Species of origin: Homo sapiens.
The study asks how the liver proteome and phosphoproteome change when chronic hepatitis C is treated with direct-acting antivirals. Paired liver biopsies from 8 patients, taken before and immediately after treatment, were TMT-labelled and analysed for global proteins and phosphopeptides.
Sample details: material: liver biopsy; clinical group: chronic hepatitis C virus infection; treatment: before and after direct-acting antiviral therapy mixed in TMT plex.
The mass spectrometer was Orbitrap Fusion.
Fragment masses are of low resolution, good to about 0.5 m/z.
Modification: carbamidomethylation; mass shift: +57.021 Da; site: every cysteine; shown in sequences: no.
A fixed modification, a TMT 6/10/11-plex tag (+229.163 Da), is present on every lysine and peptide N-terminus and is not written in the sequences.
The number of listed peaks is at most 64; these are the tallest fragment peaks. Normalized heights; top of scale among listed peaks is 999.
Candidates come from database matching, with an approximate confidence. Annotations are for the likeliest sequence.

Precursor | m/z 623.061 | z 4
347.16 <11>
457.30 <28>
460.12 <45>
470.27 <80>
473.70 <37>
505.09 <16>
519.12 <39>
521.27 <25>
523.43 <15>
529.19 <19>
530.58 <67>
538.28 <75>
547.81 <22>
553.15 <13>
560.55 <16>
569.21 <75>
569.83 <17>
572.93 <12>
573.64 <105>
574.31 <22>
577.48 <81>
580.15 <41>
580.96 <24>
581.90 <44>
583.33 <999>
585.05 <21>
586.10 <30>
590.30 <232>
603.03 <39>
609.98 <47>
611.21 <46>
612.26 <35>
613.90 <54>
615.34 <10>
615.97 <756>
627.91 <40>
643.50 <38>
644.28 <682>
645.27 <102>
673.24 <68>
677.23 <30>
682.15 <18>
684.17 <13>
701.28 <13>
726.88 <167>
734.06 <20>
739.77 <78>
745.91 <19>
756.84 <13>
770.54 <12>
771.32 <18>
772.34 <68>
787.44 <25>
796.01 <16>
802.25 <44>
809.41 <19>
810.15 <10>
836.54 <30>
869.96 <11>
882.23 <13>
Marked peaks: y4 = 460.12, y16³⁺ = 615.97, b4 = 644.28, b11²⁺ = 726.88, b13³⁺ = 573.64, y7-H3PO4 = 673.24, y8-H3PO4 = 802.25, y9-H3PO4²⁺ = 470.27, y16-H3PO4³⁺ = 583.33, b4 13C = 645.27
Top candidate: SVIDLRPEDVVHESGS(ph)LGDR, favoured, 80%; else SVIDLRPEDVVHES(ph)GSLGDR, outside chance, 20%
Same sequence; the site is what is uncertain.
Observed mass: 2488.215 Da